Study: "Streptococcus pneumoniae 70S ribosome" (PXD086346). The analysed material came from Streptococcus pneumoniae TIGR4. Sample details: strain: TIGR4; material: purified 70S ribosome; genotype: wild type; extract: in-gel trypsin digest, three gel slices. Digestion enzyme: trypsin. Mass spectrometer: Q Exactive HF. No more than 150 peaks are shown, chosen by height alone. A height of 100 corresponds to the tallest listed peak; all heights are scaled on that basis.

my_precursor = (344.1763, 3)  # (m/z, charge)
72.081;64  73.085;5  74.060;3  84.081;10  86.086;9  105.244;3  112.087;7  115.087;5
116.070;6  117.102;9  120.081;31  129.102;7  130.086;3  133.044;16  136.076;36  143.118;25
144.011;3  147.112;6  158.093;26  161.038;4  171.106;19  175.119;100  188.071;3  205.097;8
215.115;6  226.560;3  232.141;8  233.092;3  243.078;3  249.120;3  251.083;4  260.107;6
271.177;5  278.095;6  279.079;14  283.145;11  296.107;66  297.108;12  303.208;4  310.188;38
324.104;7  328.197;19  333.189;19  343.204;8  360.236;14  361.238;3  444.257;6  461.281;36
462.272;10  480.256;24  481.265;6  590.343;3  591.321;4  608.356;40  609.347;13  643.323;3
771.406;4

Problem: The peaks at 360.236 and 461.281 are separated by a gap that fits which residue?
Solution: gap=101.045; residue=threonine (T); residue mass=101.048

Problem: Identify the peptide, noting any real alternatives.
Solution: VC(cam)YFTGRK - near certain

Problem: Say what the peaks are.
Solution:
72.08 → immonium V
73.09 → immonium V iso1
74.06 → y1++
84.08 → immonium K-NH3
112.09 → immonium R-NH3
120.08 → immonium F
129.10 → y1-H2O
130.09 → y1-NH3
133.04 → immonium C(cam)
136.08 → immonium Y
147.11 → y1
260.11 → b2
303.21 → y2
360.24 → y3
361.24 → y3 iso1
444.26 → y4-NH3
461.28 → y4
590.34 → y5-H2O
591.32 → y5-NH3
608.36 → y5
771.41 → y6

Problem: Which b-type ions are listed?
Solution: b2.